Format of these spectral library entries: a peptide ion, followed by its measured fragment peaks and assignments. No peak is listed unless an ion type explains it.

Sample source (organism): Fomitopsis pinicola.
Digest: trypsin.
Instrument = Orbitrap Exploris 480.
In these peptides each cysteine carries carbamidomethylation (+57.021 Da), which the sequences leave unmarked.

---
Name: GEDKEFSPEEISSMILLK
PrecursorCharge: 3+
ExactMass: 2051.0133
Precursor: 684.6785
masses: [1259.691, 1162.654, 1148.472, 1033.585, 1019.435, 904.556, 793.326, 791.468, 775.326, 706.309, 704.442, 621.345, 541.228, 486.368, 419.196, 373.283, 373.170, 356.145, 332.163, 306.113, 260.198, 227.102, 199.108, 187.072, 159.077, 147.113, 130.086, 129.102, 120.081]
heights: [9, 13, 31, 23, 24, 29, 61, 100, 27, 16, 27, 12, 8, 15, 20, 25, 8, 34, 14, 10, 23, 39, 19, 18, 17, 24, 15, 23, 22]
assignment: ["y(11)", "y(10)", "b(10)", "y(9)", "b(9)", "y(8)", "b(7)", "y(7)", "b(7)-H2O", "b(6)", "y(6)", "y(11)-H2O++", "b(5)-H2O", "y(4)", "ISSM internal", "y(3)", "EDK internal", "PEE internal", "FSP internal", "SSM internal", "y(2)", "PE internal", "PE-CO internal", "b(2)", "a(2)", "y(1)", "y(1)-NH3", "y(1)-H2O", "Imm-F"]
P(correct): 99%